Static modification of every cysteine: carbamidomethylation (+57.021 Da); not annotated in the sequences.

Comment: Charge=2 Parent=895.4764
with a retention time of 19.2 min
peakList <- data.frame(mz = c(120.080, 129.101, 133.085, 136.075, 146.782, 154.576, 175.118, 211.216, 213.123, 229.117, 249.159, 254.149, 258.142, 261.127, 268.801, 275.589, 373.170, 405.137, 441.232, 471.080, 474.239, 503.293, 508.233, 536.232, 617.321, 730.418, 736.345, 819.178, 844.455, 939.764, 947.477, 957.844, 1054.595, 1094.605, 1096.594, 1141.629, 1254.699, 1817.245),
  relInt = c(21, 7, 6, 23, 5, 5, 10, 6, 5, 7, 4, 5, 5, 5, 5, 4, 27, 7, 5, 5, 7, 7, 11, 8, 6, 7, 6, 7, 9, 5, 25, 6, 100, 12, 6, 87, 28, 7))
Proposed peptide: SGLDYLSPINLNSIQR (0.99)
PTMs: none | Formula: C78H128N22O26 | Precursor error: +0.7 ppm | Share of listed intensity explained: 63% | Protein match: TSET complex member tstE (tstE, Q54YB3) | Residues: 1143-1158
Fragment assignments:
| m/z | ion |
|---|---|
| 1054.595 | y9 |
| 1141.629 | y10 |
| 1254.699 | y11 |
| 373.170 | b4 |
| 136.075 | imm Y |
| 175.118 | y1 |
| 844.455 | y7 |
| 536.232 | b5 |
| 730.418 | y6 |
| 229.117 | int LD |
| 503.293 | y4 |
| 736.345 | b7 |
| 258.142 | b3 |

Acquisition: The study covers Dictyostelium discoideum and Salmonella enterica subsp. enterica serovar Typhimurium str. 14028S. Experimental condition: fraction: gel slice 2. Enzyme used for proteolysis: trypsin. Measured on Q Exactive (HCD).